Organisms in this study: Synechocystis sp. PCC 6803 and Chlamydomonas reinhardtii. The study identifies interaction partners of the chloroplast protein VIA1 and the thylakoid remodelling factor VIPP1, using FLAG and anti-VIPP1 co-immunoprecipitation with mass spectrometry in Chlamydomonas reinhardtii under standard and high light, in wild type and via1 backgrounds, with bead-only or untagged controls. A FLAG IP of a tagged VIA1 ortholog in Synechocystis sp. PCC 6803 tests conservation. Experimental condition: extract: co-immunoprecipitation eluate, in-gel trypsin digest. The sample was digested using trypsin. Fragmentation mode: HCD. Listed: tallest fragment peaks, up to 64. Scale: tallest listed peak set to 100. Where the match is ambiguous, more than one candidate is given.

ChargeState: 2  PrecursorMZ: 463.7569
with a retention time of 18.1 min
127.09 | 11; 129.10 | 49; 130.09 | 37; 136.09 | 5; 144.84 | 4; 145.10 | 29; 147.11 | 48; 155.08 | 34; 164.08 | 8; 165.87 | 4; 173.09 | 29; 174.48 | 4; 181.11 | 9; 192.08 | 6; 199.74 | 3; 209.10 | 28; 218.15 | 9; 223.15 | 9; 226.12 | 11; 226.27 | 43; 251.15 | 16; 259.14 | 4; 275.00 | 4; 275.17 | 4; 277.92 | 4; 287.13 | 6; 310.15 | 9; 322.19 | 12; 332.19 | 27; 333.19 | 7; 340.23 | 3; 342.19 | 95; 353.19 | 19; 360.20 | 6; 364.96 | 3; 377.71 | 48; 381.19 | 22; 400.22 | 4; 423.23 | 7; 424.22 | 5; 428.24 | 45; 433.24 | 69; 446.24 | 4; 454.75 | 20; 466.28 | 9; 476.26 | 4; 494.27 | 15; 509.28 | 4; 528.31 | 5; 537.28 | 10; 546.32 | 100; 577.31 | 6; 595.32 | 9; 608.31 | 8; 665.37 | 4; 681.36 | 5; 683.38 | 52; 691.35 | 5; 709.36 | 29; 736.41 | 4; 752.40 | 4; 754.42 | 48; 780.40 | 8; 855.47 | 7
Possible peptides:
1. ATAHLTGGAK (confident)
Mods: none | Molecular formula: C39H67N13O13 | Monoisotopic mass: 925.4981 Da | Precursor error: +1.2 ppm | Matched intensity: 87% | Measured neutral mass: 925.499 Da | Order not fixed by the main ion series: none
Interpreted peaks: y6 (546.32); y7(2+) (342.19); y5 (433.24); y7 (683.38); y1-H2O (129.10); y1 (147.11); y8(2+) (377.71); y8 (754.42); y9(2+) (428.24); y1-NH3 (130.09); b2-H2O (155.08); b2 (173.09); a2 (145.10); b8 (709.36); int AH (209.10); y4 (332.19); b4 (381.19); prec-H2O(2+) (454.75); a4 (353.19); int HL (251.15); b5 (494.27); int AHL (322.19); b3-H2O (226.12); a5 (466.28); y2 (218.15); int TAH (310.15); int HL-CO (223.15); b6 (595.32); int AH-CO (181.11); b9 (780.40); y9 (855.47); int TAHL (423.23); y7-H2O(2+) (333.19); int TGGA (287.13); b6-H2O (577.31); a8 (681.36); b8-H2O (691.35); y6-H2O (528.31); y7-H2O (665.37); a9 (752.40); y8-H2O (736.41); y3 (275.17); b5-H2O (476.26)